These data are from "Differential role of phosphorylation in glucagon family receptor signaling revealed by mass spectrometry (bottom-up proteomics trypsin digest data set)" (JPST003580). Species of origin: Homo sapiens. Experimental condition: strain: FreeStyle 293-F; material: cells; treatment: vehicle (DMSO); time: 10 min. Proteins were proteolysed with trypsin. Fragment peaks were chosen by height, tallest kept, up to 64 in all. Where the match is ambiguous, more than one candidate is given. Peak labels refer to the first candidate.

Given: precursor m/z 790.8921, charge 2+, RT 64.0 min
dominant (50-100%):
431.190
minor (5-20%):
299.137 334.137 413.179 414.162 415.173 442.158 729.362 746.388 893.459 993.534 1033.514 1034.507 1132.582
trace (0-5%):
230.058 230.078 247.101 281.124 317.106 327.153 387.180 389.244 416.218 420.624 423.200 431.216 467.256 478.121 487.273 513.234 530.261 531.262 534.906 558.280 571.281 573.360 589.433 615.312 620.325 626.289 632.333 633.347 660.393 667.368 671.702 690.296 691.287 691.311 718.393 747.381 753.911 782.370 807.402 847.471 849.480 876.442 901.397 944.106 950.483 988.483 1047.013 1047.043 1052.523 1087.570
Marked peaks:
mz,ion
230.078,y2-17
247.101,y2
281.124,int PSN-18
299.137,int PSN
317.106,y3-17
334.137,y3
413.179,y4-18
414.162,y4-17
431.190,y4
513.234,y5-17
530.261,y5
718.393,a7
729.362,b7-17
746.388,b7
782.370,p-17^2
876.442,b8-17
893.459,b8
950.483,b9
1033.514,b10-18
1034.507,b10-17
1132.582,b11-18
Candidates:
1. [Carbamidomethyl]-GVLSAFNFGTVPSNN, probability 0.45
2. none of these, probability 0.55